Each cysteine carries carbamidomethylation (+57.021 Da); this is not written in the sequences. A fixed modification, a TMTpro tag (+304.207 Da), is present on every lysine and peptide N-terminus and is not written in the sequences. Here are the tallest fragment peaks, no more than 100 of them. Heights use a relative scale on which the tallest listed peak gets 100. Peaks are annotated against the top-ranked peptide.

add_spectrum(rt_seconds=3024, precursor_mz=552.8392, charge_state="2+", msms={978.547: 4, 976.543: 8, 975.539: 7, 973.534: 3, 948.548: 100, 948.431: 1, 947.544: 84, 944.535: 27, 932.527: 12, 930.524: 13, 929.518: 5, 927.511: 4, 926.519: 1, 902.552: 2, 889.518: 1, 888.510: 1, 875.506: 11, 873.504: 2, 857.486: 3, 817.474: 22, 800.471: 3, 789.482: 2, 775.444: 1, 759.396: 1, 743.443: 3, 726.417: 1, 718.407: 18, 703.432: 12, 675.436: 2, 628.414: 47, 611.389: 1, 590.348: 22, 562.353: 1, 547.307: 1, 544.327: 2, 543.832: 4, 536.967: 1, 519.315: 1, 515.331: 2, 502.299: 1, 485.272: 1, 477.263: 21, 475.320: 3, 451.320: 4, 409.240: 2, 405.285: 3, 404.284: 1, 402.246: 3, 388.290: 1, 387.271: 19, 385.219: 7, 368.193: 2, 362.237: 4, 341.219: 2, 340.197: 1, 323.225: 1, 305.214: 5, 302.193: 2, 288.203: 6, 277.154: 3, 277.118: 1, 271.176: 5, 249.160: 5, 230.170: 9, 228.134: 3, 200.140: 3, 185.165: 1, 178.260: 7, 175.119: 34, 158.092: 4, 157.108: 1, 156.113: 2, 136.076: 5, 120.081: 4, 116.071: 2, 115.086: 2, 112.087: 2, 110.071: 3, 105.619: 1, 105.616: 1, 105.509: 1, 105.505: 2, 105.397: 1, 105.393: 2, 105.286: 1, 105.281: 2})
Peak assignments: 175.119 y1, 288.203 y2, 402.246 y3, 515.331 y4, 628.414 y5, 743.443 y6, 362.237 b1, 477.263 b2, 590.348 b3, 703.432 b4, 817.474 b5, 157.108 y1-H2O, 158.092 y1-NH3, 271.176 y2-NH3, 385.219 y3-NH3, 611.389 y5-NH3, 726.417 y6-NH3, 562.353 a3, 675.436 a4, 789.482 a5, 543.832 prec-H2O(2+), 544.327 prec-NH3(2+), 341.219 LIN internal, 112.087 imm(R-NH3), 305.214 intact tag
Putative peptide: GDLINLR - 98%
Chemical formula: C42[13C]7H86N12[15N]2O14 | Theoretical neutral mass: 1103.6623 Da | Bond coverage: 6 of 6 | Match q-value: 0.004 | From protein: Ecto-ADP-ribosyltransferase 4 (Art4, Q9CRA0)

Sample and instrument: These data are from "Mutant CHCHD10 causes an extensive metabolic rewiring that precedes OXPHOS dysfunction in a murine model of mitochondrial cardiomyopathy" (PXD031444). In terms of species, the sample is from Mus musculus. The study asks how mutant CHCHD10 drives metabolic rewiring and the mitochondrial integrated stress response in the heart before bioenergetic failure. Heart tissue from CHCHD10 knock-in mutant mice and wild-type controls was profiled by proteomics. Conditions of this sample: material: heart. Proteins were cut into peptides with trypsin. Fragmentation: HCD; instrument: Orbitrap Fusion Lumos.